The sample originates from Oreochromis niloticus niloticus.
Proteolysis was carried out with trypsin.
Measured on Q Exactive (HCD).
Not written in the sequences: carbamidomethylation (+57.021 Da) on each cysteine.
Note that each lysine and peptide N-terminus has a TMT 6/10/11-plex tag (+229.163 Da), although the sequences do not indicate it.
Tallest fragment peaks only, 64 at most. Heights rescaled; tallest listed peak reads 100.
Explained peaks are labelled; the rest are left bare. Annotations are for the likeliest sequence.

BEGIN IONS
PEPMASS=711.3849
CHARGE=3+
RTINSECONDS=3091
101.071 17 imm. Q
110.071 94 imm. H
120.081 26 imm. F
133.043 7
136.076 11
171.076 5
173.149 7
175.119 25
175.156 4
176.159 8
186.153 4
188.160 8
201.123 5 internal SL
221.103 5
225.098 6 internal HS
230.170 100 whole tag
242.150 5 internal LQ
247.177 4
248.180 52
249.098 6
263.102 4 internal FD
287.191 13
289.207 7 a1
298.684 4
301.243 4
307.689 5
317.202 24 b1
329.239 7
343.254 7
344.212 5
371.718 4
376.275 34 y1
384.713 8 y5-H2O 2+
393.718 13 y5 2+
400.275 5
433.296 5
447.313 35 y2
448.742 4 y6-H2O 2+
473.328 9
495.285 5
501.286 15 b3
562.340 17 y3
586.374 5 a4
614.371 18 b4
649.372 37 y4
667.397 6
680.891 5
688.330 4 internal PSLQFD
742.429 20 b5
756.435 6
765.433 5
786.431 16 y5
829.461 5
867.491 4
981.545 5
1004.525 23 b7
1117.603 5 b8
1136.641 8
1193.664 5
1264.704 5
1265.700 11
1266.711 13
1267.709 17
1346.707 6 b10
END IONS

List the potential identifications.
SPSLQFDLTQHSDAK (secure, 99%)

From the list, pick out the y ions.
y1, y2, y3, y4 and y5.

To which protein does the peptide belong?
Collagen type VI alpha 6 chain (COL6A6, I3JDE9), residues 462 to 476 (other genes whose proteins hold it: 3).